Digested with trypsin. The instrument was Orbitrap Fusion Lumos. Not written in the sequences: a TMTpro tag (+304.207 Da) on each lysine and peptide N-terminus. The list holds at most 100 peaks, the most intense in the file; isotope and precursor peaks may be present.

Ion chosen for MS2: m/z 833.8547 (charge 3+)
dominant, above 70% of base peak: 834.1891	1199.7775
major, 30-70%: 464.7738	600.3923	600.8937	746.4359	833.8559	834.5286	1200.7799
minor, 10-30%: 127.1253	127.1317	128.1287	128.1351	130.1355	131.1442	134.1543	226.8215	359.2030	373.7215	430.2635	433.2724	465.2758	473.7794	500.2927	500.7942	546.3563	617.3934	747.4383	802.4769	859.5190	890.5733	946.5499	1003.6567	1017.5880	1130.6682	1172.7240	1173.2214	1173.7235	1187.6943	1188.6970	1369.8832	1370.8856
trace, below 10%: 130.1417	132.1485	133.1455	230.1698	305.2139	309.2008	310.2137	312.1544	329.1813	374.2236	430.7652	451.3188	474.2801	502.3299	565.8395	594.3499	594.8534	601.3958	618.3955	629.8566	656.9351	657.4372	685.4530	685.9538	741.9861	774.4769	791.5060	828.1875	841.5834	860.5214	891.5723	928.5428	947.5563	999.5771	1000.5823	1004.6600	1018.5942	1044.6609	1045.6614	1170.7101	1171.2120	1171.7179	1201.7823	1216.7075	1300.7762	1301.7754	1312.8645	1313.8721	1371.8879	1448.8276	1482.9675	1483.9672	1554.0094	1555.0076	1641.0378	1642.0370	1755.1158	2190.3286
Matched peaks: 359.2030: y3 +PSR, 791.5060: y4 +K, 890.5733: y5 +V, 1003.6567: y6 +I, 502.3299: y6(2+), 1199.7775: y8 +PV, 600.3923: y8(2+), 1312.8645: y9 +L, 656.9351: y9(2+), 1369.8832: y10 +G, 1482.9675: y11 +L, 741.9861: y11(2+), 1554.0094: y12 +A, 1641.0378: y13 +S, 433.2724: b1 +Q, 546.3563: b2 +L, 617.3934: b3 +A, 746.4359: b4 +E, 859.5190: b5 +I, 946.5499: b6 +S, 1017.5880: b7 +A, 1130.6682: b8 +L, 1187.6943: b9 +G, 1300.7762: b10 +L, 774.4769: y4-NH3, 928.5428: b6-H2O, 999.5771: b7-H2O, 833.8559: parent(3+), 310.2137: int LPV, 329.1813: int SALG, 841.5834: int PVIVK, 305.2139: cleaved tag, 127.1253: reporter ion, 127.1317: reporter ion, 128.1287: reporter ion, 128.1351: reporter ion, 130.1355: reporter ion, 130.1417: reporter ion, 131.1442: reporter ion, 132.1485: reporter ion, 133.1455: reporter ion, 134.1543: reporter ion, 600.8937: y8(2+) isotope, 601.3958: y8(2+) 2nd isotope, 618.3955: b3 isotope, 657.4372: y9(2+) isotope, 747.4383: b4 isotope, 834.1891: parent(3+) isotope, 834.5286: parent(3+) 2nd isotope, 860.5214: b5 isotope, 891.5723: y5 isotope, 947.5563: b6 isotope, 1000.5823: b7-H2O isotope, 1004.6600: y6 isotope, 1018.5942: b7 isotope, 1188.6970: b9 isotope, 1200.7799: y8 isotope, 1201.7823: y8 2nd isotope, 1301.7754: b10 isotope, 1313.8721: y9 isotope, 1370.8856: y10 isotope, 1371.8879: y10 2nd isotope, 1483.9672: y11 isotope, 1555.0076: y12 isotope, 1642.0370: y13 isotope
Best candidate: QLAEISALGLPVIVKPSR
Confidence: secure
PTMs: only the fixed ones
Molecular formula: C102[13C]14H201N25[15N]4O30
Theoretical neutral mass: 2498.5445 Da
Precursor mass error: -0.9 ppm
Share of listed intensity explained: 77%
Bond coverage: 14 of 17
Precursor neutral mass: 2498.542 Da
Stretches of unproven order: P11-V12, P16-R18